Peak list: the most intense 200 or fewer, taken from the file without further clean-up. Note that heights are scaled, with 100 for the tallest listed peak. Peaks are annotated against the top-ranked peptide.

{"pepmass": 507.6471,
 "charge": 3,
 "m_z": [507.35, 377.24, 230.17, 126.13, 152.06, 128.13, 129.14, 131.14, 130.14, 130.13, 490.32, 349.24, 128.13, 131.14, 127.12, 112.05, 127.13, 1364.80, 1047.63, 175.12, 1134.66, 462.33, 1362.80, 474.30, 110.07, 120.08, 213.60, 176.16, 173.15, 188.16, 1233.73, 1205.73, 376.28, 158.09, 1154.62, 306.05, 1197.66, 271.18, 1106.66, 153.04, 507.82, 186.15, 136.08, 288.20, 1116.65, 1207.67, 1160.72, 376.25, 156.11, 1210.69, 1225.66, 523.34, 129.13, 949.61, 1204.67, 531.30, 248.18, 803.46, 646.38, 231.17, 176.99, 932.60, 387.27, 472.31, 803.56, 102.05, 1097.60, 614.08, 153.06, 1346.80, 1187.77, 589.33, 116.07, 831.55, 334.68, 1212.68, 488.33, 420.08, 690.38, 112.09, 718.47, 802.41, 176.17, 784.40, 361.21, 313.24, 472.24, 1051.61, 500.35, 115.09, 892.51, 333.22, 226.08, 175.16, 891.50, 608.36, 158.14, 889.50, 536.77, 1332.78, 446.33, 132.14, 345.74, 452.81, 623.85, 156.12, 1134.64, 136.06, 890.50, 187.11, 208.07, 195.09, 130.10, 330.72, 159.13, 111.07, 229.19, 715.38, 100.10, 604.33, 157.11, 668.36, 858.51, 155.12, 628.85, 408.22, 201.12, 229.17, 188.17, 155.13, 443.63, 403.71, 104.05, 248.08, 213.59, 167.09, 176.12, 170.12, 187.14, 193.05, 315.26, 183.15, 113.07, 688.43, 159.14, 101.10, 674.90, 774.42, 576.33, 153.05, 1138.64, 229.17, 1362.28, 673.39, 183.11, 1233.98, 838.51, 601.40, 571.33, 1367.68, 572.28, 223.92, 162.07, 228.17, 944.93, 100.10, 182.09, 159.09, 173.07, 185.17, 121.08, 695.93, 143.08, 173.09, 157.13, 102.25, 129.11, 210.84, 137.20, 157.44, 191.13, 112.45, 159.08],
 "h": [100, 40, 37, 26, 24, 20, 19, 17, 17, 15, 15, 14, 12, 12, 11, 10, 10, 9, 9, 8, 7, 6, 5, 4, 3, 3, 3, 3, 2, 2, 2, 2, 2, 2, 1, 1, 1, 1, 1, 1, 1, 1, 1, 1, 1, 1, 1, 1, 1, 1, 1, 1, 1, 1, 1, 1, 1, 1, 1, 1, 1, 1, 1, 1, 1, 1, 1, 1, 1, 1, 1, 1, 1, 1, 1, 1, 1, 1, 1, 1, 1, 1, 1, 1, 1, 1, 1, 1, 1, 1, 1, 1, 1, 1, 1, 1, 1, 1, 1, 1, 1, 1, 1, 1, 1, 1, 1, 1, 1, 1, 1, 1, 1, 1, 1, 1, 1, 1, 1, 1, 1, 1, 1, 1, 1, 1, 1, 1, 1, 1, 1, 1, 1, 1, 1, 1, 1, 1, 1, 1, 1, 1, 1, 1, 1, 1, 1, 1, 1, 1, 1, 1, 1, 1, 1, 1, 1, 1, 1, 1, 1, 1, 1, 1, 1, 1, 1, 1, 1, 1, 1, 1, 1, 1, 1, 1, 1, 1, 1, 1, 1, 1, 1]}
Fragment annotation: 175.12: y1, 288.20: y2, 387.27: y3, 474.30: y4, 589.33: y5, 690.38: y6, 803.46: y7, 1160.72: y8, 361.21: b1, 718.47: b2, 831.55: b3, 932.60: b4, 1047.63: b5, 1134.66: b6, 1233.73: b7, 1346.80: b8, 157.11: y1-18, 158.09: y1-17, 271.18: y2-17, 1116.65: b6-18, 608.36: b7-18(2+), 333.22: a1, 803.56: a3, 1106.66: a6, 1205.73: a7, 104.05: imm M, 112.09: imm R-17, 230.17: tag ion, 126.13: tag reporter, 127.12: tag reporter, 127.13: tag reporter, 128.13: tag reporter, 128.13: tag reporter, 129.13: tag reporter, 129.14: tag reporter, 130.13: tag reporter, 130.14: tag reporter, 131.14: tag reporter, 131.14: tag reporter, 132.14: tag reporter 13C, 176.12: y1 13C, 231.17: tag ion 13C
Candidates, best first: {"(tmt)-MK(tmt)LTDSVLR": 0.99}
Calculated mass: 1519.9162 Da | Explained intensity: 46% | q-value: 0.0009 | Stretches of unproven order: none

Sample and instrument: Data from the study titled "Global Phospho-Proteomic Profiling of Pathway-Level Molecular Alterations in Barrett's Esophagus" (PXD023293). The sample analysed here came from Homo sapiens. Recorded for this sample: material: esophageal biopsy; multiplexed: Barrett's esophagus, paired adjacent normal and non-Barrett's control biopsies. Digested with trypsin. Measurements were performed with Q Exactive HF-X as the instrument. Charge deconvolution was applied to those fragments whose charge was readable.